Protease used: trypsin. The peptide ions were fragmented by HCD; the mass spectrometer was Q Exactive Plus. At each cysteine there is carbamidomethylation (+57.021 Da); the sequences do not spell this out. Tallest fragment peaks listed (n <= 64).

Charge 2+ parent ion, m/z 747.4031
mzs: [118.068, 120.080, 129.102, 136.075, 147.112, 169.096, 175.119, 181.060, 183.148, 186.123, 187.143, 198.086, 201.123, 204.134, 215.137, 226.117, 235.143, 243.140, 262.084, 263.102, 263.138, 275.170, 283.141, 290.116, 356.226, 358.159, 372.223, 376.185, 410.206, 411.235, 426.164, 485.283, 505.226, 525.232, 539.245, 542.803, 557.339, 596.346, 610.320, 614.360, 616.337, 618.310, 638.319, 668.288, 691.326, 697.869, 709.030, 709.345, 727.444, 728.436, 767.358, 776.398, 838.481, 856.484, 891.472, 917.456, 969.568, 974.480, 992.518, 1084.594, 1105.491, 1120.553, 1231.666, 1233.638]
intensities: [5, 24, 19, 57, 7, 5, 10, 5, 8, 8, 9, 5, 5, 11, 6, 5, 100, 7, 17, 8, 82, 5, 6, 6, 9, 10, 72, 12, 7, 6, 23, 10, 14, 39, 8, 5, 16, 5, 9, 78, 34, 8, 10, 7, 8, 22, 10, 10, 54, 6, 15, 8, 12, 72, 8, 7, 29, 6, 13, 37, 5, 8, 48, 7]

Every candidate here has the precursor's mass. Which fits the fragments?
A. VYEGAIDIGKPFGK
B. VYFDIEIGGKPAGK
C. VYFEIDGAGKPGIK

It is B, VYFDIEIGGKPAGK. Matched b and y ions by option: 6 for A, 21 for B and 11 for C.

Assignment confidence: secure, 99%
Peak assignments:
- 147.112: y1+
- 204.134: y2+
- 275.170: y3+
- 372.223: y4+
- 557.339: y6+
- 614.360: y7+
- 727.444: y8+
- 856.484: y9+
- 969.568: y10+
- 485.283: y10++
- 1084.594: y11+
- 542.803: y11++
- 1231.666: y12+
- 616.337: y12++
- 697.869: y13++
- 263.138: b2+
- 410.206: b3+
- 525.232: b4+
- 638.319: b5+
- 767.358: b6+
- 610.320: b11++
- 129.102: y1-H2O+
- 186.123: y2-H2O+
- 838.481: y9-H2O+
- 235.143: a2+
- 169.096: internal PA
- 226.117: internal PAG
- 263.102: internal FD
- 356.226: internal IGGK
- 358.159: internal DIE
- 376.185: internal FDI
- 426.164: internal YFD
- 505.226: internal FDIE
- 539.245: internal YFDI
- 120.080: F immonium
- 136.075: Y immonium